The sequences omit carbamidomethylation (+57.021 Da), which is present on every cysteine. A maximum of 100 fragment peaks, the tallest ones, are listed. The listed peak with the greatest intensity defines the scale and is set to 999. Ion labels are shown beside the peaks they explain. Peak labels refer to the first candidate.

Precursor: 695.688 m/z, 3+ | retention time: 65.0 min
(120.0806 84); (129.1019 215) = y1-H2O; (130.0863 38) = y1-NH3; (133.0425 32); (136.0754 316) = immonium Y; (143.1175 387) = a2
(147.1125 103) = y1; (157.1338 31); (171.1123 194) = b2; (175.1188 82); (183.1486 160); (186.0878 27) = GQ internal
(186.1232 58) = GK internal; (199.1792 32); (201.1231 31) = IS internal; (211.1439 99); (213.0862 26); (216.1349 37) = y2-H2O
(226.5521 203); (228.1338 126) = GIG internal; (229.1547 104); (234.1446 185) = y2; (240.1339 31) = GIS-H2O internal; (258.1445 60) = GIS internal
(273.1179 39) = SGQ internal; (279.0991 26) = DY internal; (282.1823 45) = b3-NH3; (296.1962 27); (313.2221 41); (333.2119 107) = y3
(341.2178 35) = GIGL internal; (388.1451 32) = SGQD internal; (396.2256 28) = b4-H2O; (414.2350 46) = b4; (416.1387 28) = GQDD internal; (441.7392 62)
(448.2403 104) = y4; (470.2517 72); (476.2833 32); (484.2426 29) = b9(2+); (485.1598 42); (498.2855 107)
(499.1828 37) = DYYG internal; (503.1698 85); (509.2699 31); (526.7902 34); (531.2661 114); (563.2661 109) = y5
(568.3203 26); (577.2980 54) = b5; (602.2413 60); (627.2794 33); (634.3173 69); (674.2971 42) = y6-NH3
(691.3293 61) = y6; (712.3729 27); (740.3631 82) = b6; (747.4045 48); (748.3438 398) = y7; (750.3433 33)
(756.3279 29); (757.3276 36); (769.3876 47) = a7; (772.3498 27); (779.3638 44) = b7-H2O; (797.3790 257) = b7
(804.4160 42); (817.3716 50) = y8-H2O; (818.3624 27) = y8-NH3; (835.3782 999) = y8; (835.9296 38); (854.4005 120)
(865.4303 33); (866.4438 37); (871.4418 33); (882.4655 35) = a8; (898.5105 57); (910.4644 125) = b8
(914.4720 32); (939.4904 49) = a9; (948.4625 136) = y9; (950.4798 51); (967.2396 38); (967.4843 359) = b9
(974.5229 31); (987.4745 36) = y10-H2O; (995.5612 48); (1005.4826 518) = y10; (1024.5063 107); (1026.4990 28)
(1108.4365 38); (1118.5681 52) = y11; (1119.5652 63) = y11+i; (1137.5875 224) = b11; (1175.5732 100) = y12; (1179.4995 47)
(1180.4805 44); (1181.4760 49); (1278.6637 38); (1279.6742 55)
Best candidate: LGKDYYGIGLGISGQDDVSK
Probability: 0.99
Other possibilities: none
Calculated mass: 2084.0426 Da
Cleavages seen: 17 of 19
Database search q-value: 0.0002
From protein: Dipeptidase PepV (CBS1_03645, A0ABX5QR39)
Position in protein: 305-324
Protein's organism: Fervidobacterium changbaicum
Neutral mass: 2084.042 Da
Order taken from the database: L1-G2, K3-D4

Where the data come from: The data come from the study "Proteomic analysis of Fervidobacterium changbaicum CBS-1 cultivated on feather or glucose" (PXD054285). This sample is of Fervidobacterium changbaicum origin. Peptides were produced with trypsin as the protease. The mass spectrometer was Orbitrap Exploris 480.